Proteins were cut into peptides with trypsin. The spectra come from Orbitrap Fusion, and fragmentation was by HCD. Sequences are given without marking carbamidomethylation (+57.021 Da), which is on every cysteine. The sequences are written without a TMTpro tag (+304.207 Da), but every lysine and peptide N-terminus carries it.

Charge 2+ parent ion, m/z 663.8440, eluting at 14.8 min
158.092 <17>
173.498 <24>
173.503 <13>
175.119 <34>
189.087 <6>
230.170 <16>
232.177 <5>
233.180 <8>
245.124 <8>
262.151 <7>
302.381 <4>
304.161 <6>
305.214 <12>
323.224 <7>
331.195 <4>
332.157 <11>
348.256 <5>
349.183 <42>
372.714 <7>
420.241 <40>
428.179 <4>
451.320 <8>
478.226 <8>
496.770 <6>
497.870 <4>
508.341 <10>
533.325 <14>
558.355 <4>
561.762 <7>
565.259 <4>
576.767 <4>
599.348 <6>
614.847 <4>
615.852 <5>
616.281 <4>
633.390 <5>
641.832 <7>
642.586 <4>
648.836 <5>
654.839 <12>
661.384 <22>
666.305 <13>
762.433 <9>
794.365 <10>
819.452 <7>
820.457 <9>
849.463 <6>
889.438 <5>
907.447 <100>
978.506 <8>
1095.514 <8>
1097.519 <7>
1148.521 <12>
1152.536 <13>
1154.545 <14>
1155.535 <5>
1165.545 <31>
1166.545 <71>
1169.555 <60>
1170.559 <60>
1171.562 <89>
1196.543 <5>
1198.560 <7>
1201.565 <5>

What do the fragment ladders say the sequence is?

Precursor at m/z 663.8440 and 2+, hence neutral mass 1325.673 Da.

y fragments, read from the C-terminus, starting with one water and one proton (19.018):
y1 175.119: +156.101 = R
y2 262.151: +87.032 = S
y3 349.183: +87.032 = S
y4 478.226: +129.043 = E
y5 565.259: +87.033 = S
y6 666.305: +101.046 = T
y7 794.365: +128.060 = Q
y8 907.447: +113.082 = L/I
Between the last y ion and the whole peptide (MH+): 419.23 = D with the terminal +304.21

From the N-terminus, the b series, with one proton (1.007) as its origin:
b1 420.241: +419.234 = D with the terminal +304.21
b2 533.325: +113.084 = L/I
b3 661.384: +128.059 = Q
b4 762.433: +101.049 = T
b5 849.463: +87.030 = S
b6 978.506: +129.043 = E
Difference between MH+ less water and the last b ion: 330.16 = an unread stretch

The spectrum matches DLQTSESSR, whose calculated mass is 1325.675 Da. Caveat: nothing in these steps tells L from I.

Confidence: 0.99
What each peak is: y1 175.119, y2 262.151, y3 349.183, y4 478.226, y5 565.259, y6 666.305, y7 794.365, y8 907.447, b1 420.241, b2 533.325, b3 661.384, b4 762.433, b5 849.463, b6 978.506, y1-NH3 158.092, y2-NH3 245.124, y3-NH3 332.157, y8-H2O 889.438, a3 633.390, precursor-H2O^2+ 654.839, tag ion 305.214